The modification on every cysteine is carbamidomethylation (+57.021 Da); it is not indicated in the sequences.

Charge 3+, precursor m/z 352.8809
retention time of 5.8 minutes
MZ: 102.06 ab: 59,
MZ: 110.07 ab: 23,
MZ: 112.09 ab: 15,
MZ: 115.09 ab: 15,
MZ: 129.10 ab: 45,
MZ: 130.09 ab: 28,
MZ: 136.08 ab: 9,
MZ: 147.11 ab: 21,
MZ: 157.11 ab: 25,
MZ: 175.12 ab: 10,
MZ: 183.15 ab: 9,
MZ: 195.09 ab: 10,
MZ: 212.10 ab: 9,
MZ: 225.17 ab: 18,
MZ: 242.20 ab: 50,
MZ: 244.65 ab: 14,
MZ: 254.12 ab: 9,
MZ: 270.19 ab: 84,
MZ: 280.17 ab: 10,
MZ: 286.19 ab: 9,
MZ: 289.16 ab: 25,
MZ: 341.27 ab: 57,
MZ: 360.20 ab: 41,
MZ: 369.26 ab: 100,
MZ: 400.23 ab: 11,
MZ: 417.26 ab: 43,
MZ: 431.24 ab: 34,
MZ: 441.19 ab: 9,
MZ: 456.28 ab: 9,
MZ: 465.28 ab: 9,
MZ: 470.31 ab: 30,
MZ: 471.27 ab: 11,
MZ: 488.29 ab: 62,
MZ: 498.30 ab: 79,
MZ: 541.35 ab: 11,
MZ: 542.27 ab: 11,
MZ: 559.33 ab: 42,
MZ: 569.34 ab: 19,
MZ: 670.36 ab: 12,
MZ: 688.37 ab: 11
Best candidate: RIVEAANRK
Reliability: very high
Modifications: none
Mass error: +0.8 ppm
Intensity explained: 75%
Precursor neutral mass: 1055.621 Da
Order not fixed by the main ion series: R1-I2, N7-R8
What each peak is:
MZ: 102.06 ab: 59 ann: imm. E,
MZ: 110.07 ab: 23 ann: ?,
MZ: 112.09 ab: 15 ann: imm. R-NH3,
MZ: 115.09 ab: 15 ann: ?,
MZ: 129.10 ab: 45 ann: y1-H2O,
MZ: 130.09 ab: 28 ann: y1-NH3,
MZ: 136.08 ab: 9 ann: ?,
MZ: 147.11 ab: 21 ann: y1,
MZ: 157.11 ab: 25 ann: ?,
MZ: 175.12 ab: 10 ann: ?,
MZ: 183.15 ab: 9 ann: ?,
MZ: 195.09 ab: 10 ann: ?,
MZ: 212.10 ab: 9 ann: ?,
MZ: 225.17 ab: 18 ann: ?,
MZ: 242.20 ab: 50 ann: a2,
MZ: 244.65 ab: 14 ann: y4²⁺,
MZ: 254.12 ab: 9 ann: ?,
MZ: 270.19 ab: 84 ann: b2,
MZ: 280.17 ab: 10 ann: y5²⁺,
MZ: 286.19 ab: 9 ann: y2-NH3,
MZ: 289.16 ab: 25 ann: ?,
MZ: 341.27 ab: 57 ann: a3,
MZ: 360.20 ab: 41 ann: ?,
MZ: 369.26 ab: 100 ann: b3,
MZ: 400.23 ab: 11 ann: y3-NH3,
MZ: 417.26 ab: 43 ann: y3,
MZ: 431.24 ab: 34 ann: ?,
MZ: 441.19 ab: 9 ann: ?,
MZ: 456.28 ab: 9 ann: ?,
MZ: 465.28 ab: 9 ann: ?,
MZ: 470.31 ab: 30 ann: a4,
MZ: 471.27 ab: 11 ann: y4-NH3,
MZ: 488.29 ab: 62 ann: y4,
MZ: 498.30 ab: 79 ann: b4,
MZ: 541.35 ab: 11 ann: a5,
MZ: 542.27 ab: 11 ann: ?,
MZ: 559.33 ab: 42 ann: y5,
MZ: 569.34 ab: 19 ann: b5,
MZ: 670.36 ab: 12 ann: y6-H2O,
MZ: 688.37 ab: 11 ann: y6

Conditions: The origin of the sample is Mus musculus. Experimental condition: fraction: SAX fraction pH 11. The digesting enzyme was trypsin. Fragmentation mode: HCD.